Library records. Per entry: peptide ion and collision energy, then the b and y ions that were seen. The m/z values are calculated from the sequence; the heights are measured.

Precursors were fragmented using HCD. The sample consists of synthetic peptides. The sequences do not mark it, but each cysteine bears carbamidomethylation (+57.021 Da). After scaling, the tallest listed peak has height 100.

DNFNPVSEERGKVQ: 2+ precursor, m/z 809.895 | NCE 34
147.076	15	y1+
230.077	100	b2+
246.145	10	y2+
374.240	1	y3+
377.146	25	b3+
431.261	2	y4+
466.743	2	y8++
491.188	7	b4+
516.278	3	y9++
564.804	32	y10++
587.362	7	y5+
588.241	3	b5+
621.826	8	y11++
687.326	6	b12++
695.360	3	y12++
716.405	13	y6+
736.860	5	b13++
752.381	1	y13++
845.448	11	y7+
932.480	46	y8+
1031.548	14	y9+
1128.601	95	y10+
1242.644	14	y11+
1373.644	2	b12+
1389.712	1	y12+

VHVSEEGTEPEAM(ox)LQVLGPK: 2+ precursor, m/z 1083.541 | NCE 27
237.135	58	b2+
301.187	27	y3+
336.203	50	b3+
414.271	21	y4+
552.278	26	b5+
681.320	59	b6+
839.389	21	b8+
968.432	57	b9+
1034.007	21	y19++
1198.650	100	y11+
1327.693	21	y12+
1485.762	39	y14+
1614.804	16	y15+
1830.879	25	y17+

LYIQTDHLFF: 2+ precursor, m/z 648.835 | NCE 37
166.086	29	y1+
277.155	100	b2+
313.155	18	y2+
390.239	5	b3+
518.297	2	b4+
563.298	14	y4+
678.325	7	y5+
734.372	4	b6+
779.372	12	y6+
871.431	24	b7+
907.431	8	y7+
984.515	5	b8+
1020.515	17	y8+
1183.578	5	y9+

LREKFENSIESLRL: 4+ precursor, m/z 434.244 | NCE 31
132.102	41	y1+
270.192	12	b2+
288.203	23	y2+
399.235	8	b3+
401.287	17	y3+
459.246	16	b7++
488.319	93	y4+
502.762	45	b8++
527.330	10	b4+
617.362	100	y5+
803.441	7	b6+

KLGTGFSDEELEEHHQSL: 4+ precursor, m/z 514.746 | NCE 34
110.071	73	Imm-H
132.102	84	y1+
219.134	32	y2+
242.186	23	b2+
299.208	10	b3+
346.192	6	b7++
347.193	11	y3+
375.680	4	y6++
400.255	7	b4+
440.201	11	y7++
457.277	100	b5+
484.251	28	y4+
484.879	3	y12+++
496.743	24	y8++
561.265	24	y9++
604.345	53	b6+
621.310	18	y5+
625.786	26	y10++
683.299	35	y11++
691.377	6	b7+
726.815	39	y12++
750.353	12	y6+
806.404	7	b8+
879.384	19	y15++
879.396	19	y7+
992.480	11	y8+
1121.522	4	y9+

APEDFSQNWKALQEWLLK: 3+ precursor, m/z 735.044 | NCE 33
147.113	71	y1+
169.097	55	b2+
260.197	100	y2+
298.140	19	b3+
373.281	38	y3+
413.167	24	b4+
559.360	37	y4+
560.235	6	b5+
564.842	4	y9++
602.275	11	b10++
637.794	4	b11++
657.882	5	y10++
688.403	19	y5+
714.904	10	y11++
816.461	27	y6+
822.449	44	y13++
889.369	14	b8+
895.983	28	y14++
929.545	31	y7+
953.497	59	y15++
1000.583	57	y8+
1018.018	67	y16++
1066.544	6	y17++
1075.448	5	b9+
1128.678	26	y9+
1314.757	5	y10+
1428.800	4	y11+

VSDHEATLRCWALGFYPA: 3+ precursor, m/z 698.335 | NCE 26
187.108	100	y2+
350.171	8	y3+
439.194	1	b4+
568.236	2	b5+
585.272	1	b10++
639.273	1	b6+
678.312	3	b11++
713.830	12	b12++
740.321	1	b7+
770.372	14	b13++
798.883	43	b14++
853.405	1	b8+
872.417	71	b15++
953.949	59	y16++
1009.506	1	b9+
1169.537	1	b10+
1355.616	1	b11+
1743.827	1	b15+

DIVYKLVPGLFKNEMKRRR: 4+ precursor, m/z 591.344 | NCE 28
175.119	32	y1+
229.118	56	b2+
328.187	21	b3+
373.732	7	y5++
422.240	14	y9+++
511.293	95	y12+++
544.316	13	y13+++
559.322	19	y8++
583.320	14	b15+++
619.345	13	b5+
624.709	45	y15+++
632.856	37	y9++
679.063	40	y16+++
712.086	66	y17+++
717.909	22	y11++
732.429	15	b6+
766.436	100	y12++
831.497	15	b7+
872.512	18	y14++

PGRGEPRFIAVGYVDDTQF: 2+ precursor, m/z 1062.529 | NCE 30
294.145	2	y2+
311.183	6	b3+
368.204	2	b4+
497.247	44	b5+
700.875	3	b13++
750.401	5	b7+
750.410	5	b14++
807.923	71	b15++
865.436	100	b16++
907.441	5	y16++
915.960	3	b17++
979.990	9	b18++
1014.003	3	y18++
1180.659	2	b11+
1627.812	11	y14+